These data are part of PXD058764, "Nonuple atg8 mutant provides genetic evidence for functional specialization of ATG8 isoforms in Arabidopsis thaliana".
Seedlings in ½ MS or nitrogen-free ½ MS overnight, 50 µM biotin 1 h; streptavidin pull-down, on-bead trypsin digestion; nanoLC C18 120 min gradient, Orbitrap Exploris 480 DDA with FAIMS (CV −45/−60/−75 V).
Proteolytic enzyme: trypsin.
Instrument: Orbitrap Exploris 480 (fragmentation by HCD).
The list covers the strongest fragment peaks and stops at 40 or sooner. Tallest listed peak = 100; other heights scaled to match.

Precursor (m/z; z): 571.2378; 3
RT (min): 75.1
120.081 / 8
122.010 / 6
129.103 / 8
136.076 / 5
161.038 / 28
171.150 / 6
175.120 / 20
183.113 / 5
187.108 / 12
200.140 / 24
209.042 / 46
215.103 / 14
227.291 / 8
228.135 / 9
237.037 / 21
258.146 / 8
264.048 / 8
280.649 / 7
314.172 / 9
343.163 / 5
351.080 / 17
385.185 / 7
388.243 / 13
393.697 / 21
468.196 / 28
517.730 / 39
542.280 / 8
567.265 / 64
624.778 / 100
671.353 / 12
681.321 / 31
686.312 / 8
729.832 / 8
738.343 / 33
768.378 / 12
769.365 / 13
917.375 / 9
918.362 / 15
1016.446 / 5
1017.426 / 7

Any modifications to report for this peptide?
Yes. Modification entry: methylthio (MMTS) blocking on C2 and methylthio (MMTS) blocking on C8.

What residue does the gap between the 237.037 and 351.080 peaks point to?
Here the gap is 114.043, a match for asparagine (N) with its residue mass of 114.043.

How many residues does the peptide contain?
It has 15 residues.

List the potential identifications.
SC[+45.9877]NIDVVC[+45.9877]PEGDGRR
P(correct): 0.99

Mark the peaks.
y1 = 175.120 | internal-DV-CO = 187.108 | internal-NI-CO = 200.140 | a2 = 209.042 | internal-DV = 215.103 | internal-NI = 228.135 | b2 = 237.037 | internal-C[+45.9877]N = 264.048 | y5++ = 280.649 | internal-DVV = 314.172 | internal-NID = 343.163 | b3 = 351.080 | y7-NH3++ = 385.185 | y3 = 388.243 | y7++ = 393.697 | y8++ = 468.196 | y9++ = 517.730 | y5-H2O = 542.280 | y10++ = 567.265 | y11++ = 624.778 | y12++ = 681.321 | y13-NH3++ = 729.832 | y13++ = 738.343 | y7-H2O = 768.378 | y7-NH3 = 769.365 | y8-H2O = 917.375 | y8-NH3 = 918.362 | y9-H2O = 1016.446 | y9-NH3 = 1017.426

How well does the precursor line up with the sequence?
By calculation the m/z is 571.2388, which means an error of -1.8 ppm.

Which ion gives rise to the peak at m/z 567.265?
The ion y10++ gives the peak at m/z 567.265; it corresponds to the last 10 residues (VVCPEGDGRR), charge 2+.

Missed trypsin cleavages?
The enzyme failed to cut after R14, giving a count of 1.

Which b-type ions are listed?
b2 and b3.